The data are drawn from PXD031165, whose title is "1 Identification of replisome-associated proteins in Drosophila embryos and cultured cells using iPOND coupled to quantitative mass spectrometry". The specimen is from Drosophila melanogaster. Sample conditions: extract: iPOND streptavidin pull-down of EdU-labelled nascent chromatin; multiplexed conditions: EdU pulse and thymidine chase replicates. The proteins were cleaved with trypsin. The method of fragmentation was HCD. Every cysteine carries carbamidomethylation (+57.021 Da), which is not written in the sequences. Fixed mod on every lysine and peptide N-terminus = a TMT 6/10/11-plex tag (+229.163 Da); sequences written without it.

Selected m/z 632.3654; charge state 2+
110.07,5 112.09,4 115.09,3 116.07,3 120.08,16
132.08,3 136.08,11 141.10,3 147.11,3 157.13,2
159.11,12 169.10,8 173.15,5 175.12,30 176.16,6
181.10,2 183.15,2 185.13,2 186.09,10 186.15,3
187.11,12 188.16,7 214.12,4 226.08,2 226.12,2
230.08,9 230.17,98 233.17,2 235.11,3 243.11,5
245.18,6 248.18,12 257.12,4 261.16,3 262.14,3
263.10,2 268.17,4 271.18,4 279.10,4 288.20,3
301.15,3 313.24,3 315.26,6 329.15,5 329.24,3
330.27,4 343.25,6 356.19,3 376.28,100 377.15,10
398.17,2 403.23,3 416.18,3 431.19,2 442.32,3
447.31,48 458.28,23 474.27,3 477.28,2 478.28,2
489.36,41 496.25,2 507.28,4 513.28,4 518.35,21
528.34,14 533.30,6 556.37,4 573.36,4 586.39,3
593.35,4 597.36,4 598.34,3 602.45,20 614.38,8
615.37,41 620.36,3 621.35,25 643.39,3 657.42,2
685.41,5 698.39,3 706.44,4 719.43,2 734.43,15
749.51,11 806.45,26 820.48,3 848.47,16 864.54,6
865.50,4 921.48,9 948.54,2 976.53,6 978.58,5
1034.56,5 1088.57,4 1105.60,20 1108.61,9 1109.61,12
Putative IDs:
* LDYLNQLR: 0.99
Modified residues: only the fixed ones
Precursor mass error: -1.8 ppm
Explained intensity: 32%
Protein: Transcription termination factor 5, mitochondrial (mTerf5, Q9VEB4)
Residues: 365-372
Species: Drosophila melanogaster
Fragment annotation:
175.12	y1
288.20	y2
643.39	y5
806.45	y6
921.48	y7
343.25	b1
458.28	b2
621.35	b3
734.43	b4
848.47	b5
976.53	b6
271.18	y2-NH3
513.28	y4-NH3
315.26	a1
593.35	a3
706.44	a4
820.48	a5
948.54	a6
356.19	internal LNQ
112.09	immonium R-NH3
136.08	immonium Y
230.17	tag ion